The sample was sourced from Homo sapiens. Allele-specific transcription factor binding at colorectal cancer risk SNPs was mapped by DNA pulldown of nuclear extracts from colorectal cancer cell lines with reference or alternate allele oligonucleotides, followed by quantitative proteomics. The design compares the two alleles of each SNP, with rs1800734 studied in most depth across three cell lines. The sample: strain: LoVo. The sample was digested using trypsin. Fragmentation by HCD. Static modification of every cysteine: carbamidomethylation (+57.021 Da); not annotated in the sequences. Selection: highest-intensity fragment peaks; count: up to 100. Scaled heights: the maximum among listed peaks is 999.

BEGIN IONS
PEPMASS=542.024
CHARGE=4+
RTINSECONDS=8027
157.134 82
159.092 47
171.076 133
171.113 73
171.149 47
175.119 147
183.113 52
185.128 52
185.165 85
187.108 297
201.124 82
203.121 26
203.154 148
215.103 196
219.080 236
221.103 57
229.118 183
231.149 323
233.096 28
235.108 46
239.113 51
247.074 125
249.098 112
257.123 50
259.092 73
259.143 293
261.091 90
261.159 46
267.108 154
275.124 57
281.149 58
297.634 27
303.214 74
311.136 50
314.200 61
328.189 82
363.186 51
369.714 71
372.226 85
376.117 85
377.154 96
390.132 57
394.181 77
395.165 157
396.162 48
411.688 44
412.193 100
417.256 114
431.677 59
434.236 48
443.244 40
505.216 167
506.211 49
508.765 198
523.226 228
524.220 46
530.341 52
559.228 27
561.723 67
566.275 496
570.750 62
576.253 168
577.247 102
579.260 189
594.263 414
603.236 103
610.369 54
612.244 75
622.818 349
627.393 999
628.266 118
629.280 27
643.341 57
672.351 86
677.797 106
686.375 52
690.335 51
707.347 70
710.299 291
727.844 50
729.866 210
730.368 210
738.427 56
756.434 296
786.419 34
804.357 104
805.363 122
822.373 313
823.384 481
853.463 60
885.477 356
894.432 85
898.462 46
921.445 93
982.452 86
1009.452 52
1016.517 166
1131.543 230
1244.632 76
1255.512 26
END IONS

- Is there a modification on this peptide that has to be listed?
  No modifications to list.

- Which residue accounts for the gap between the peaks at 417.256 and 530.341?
  Peak-to-peak difference 113.085; matches leucine or isoleucine (L/I), residue mass 113.084.

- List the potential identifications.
  EHQQALDVLDMEEPINKR
Probability: 99%

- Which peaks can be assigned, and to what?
  y1+ = 175.119; y2+ = 303.214; y3+ = 417.256; y4+ = 530.341; y5+ = 627.393; y5++ = 314.200; y6+ = 756.434; y7+ = 885.477; y7++ = 443.244; y8+ = 1016.517; y8++ = 508.765; y9+ = 1131.543; y9++ = 566.275; y10+ = 1244.632; y10++ = 622.818; y11++ = 672.351; y12++ = 729.866; b2+ = 267.108; b3+ = 395.165; b4+ = 523.226; b5+ = 594.263; b5++ = 297.634; b6+ = 707.347; b7+ = 822.373; b7++ = 411.688; b8+ = 921.445; y5-NH3+ = 610.369; y6-H2O+ = 738.427; y6-H2O++ = 369.714; y7-H2O++ = 434.236; b2-H2O+ = 249.098; b3-H2O+ = 377.154; b4-H2O+ = 505.216; b5-H2O+ = 576.253; b7-H2O+ = 804.357; a2+ = 239.113; int AL-CO = 157.134; int AL = 185.128; int DV-CO = 187.108; int LD-CO = 201.124; int DV = 215.103; int DM-CO = 219.080; int LD = 229.118; int ME-CO = 233.096; int DM = 247.074; int QQ = 257.123; int EE = 259.092; int ME = 261.091; int LDV = 328.189; int DME = 376.117; int MEE = 390.132; int HQQ = 394.181; y12++ isotope = 730.368

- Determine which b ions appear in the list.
  b2, b3, b4, b5, b6, b7 and b8.

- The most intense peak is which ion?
  That peak, m/z 627.393, is y5+: the last 5 residues (PINKR), charge 1+.

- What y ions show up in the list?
  y1, y2, y3, y4, y5, y6, y7, y8, y9, y10, y11 and y12.